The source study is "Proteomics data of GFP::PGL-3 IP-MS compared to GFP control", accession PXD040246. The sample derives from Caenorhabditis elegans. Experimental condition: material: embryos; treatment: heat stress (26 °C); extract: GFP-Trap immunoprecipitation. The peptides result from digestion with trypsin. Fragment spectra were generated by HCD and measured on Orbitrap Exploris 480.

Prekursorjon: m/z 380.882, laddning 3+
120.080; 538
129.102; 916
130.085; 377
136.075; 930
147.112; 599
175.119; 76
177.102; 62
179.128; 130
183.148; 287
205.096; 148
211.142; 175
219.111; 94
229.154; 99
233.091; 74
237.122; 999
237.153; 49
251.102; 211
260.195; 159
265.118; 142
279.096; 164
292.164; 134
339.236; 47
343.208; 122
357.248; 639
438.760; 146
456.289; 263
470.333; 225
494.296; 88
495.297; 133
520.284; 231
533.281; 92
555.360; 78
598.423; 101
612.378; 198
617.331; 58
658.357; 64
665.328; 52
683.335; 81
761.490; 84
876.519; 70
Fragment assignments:
ion	m/z
y1-H2O	129.102
y1-NH3	130.085
immonium Y	136.075
y1	147.112
y3++	179.128
IP-CO internal	183.148
IP internal	211.142
a2	237.122
YD-CO internal	251.102
y2	260.195
b2	265.118
YD internal	279.096
YK internal	292.164
y3-H2O	339.236
y3	357.248
y7++	438.760
y4	470.333
y8++	520.284
y5	598.423
y6	761.490
y7	876.519
Shortlist:
1. TYDYKIPIK 99%
Matched intensity: 74%
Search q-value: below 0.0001
Order not shown by the fragments: none